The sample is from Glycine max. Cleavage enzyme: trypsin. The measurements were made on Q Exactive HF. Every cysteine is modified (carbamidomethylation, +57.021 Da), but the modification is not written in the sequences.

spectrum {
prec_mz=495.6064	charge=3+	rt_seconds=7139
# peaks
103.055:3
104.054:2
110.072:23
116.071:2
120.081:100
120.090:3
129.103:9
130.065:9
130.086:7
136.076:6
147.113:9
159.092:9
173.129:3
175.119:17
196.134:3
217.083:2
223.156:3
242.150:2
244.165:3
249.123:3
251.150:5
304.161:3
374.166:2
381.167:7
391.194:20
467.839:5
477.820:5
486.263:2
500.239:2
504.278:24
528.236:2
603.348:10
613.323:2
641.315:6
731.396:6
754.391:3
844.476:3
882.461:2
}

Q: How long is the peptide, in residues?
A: 12 residues long.

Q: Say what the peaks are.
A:
mz,ion
110.072,imm(H)
120.081,imm(F)
159.092,imm(W)
175.119,y(1)+
217.083,int SE
223.156,int HL-CO
242.150,int LQ
251.150,int HL
304.161,y(2)+
374.166,y(3)-NH3+
381.167,int GWH
391.194,y(3)+
486.263,y(4)-H2O+
500.239,a(4)+
504.278,y(4)+
528.236,b(4)+
603.348,y(5)+
613.323,a(5)+
641.315,b(5)+
731.396,y(6)+
754.391,b(6)+
844.476,y(7)+
882.461,b(7)+

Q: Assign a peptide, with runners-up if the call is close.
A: FGWHLLQVLSER
Confidence: almost certain, 99%

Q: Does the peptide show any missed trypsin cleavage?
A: Missed cleavages: none.